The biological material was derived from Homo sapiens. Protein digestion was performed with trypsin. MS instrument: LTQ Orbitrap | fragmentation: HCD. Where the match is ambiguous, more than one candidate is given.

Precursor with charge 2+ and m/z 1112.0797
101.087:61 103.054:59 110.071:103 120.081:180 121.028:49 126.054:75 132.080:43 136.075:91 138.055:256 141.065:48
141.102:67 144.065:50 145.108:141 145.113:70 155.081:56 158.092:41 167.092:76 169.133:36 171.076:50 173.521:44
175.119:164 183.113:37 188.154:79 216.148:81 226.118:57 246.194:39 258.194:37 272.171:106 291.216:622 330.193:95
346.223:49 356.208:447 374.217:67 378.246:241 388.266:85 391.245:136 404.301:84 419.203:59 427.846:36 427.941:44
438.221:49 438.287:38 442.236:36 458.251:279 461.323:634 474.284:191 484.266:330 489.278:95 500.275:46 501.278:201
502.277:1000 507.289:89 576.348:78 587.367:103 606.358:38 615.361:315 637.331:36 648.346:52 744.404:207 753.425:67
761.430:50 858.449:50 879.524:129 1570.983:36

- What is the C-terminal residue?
  Lysine, i.e. K.

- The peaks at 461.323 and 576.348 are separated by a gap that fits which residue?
  The interval measures 115.025 and matches aspartate (D), residue mass 115.027.

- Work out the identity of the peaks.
  b4 (502.277), y3 (461.323), y1 (291.216), b3-H2O (356.208), b4-H2O (484.266), b5 (615.361), b6 (744.404), a4 (474.284), immonium F (120.081), y6 (879.524), a5 (587.367), y2 (404.301), b1 (216.148), a1 (188.154), y4 (576.348), b3 (374.217), int. DFR (419.203), b7 (858.449), a3 (346.223)

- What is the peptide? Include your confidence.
  (+144.10)-AGTQIENIEEDFRDGLK(+144.10), 0.99